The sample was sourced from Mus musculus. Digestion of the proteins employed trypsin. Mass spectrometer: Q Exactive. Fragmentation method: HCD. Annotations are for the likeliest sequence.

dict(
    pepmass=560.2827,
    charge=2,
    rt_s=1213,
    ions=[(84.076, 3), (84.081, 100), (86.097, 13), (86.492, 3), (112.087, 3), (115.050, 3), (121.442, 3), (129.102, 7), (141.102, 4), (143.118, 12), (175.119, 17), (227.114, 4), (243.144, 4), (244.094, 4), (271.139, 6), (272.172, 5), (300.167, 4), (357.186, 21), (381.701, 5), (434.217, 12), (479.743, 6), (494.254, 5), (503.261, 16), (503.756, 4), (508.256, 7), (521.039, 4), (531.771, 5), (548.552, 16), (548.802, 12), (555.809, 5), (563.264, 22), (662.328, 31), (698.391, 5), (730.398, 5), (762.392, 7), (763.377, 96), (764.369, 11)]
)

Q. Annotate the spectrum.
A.
| m/z | ion |
|---|---|
| 175.119 | y1 |
| 434.217 | y3 |
| 563.264 | y4 |
| 662.328 | y5 |
| 763.377 | y6 |
| 503.261 | y7 2+ |
| 357.186 | b2 |
| 494.254 | y7-H2O 2+ |
| 112.087 | imm R-NH3 |

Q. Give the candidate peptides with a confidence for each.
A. NK(+114.04)TVEC(+57.02)VR (firm, 99%)

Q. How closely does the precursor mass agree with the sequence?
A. From the calculated m/z, 560.2824, an error of +0.5 ppm follows.

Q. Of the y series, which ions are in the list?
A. y1, y3, y4, y5, y6 and y7.